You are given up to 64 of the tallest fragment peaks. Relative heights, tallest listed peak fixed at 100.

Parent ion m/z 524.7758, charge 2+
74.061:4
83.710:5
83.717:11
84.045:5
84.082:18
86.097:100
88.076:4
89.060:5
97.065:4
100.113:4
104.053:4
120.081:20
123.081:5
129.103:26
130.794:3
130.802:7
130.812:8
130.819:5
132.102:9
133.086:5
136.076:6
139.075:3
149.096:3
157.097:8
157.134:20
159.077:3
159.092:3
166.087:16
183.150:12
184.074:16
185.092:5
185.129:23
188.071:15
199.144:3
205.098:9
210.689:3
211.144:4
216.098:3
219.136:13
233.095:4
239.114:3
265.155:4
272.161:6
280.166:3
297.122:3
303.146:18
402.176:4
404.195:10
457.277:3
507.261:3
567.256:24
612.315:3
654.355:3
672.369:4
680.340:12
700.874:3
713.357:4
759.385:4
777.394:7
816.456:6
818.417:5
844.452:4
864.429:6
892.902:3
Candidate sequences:
1. LASPIYTHF, very high
Formula: C51H73N11O13 | Precursor error: -1.8 ppm | Species: Homo sapiens | Measured neutral mass: 1047.537 Da
Peaks accounted for: 74.061 [imm(T)], 86.097 [imm(L/I)], 120.081 [imm(F)], 136.076 [imm(Y)], 157.097 [internal SP-CO], 157.134 [a2], 159.077 [internal AS], 166.087 [y1], 183.150 [internal PI-CO], 185.092 [internal SP], 185.129 [b2], 211.144 [internal PI], 239.114 [internal TH], 272.161 [b3], 303.146 [y2], 402.176 [internal YTH], 404.195 [y3], 567.256 [y4], 612.315 [internal PIYTH], 680.340 [y5], 759.385 [y6-H2O], 777.394 [y6], 864.429 [y7]

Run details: Sampled organism(s): Homo sapiens. Conditions of this sample: material: leukemic blasts; clinical group: acute myeloid leukemia; extract: MHC class I peptides. No digest: the peptides were measured without adding a protease. What were the spectra measured on? Q Exactive HF.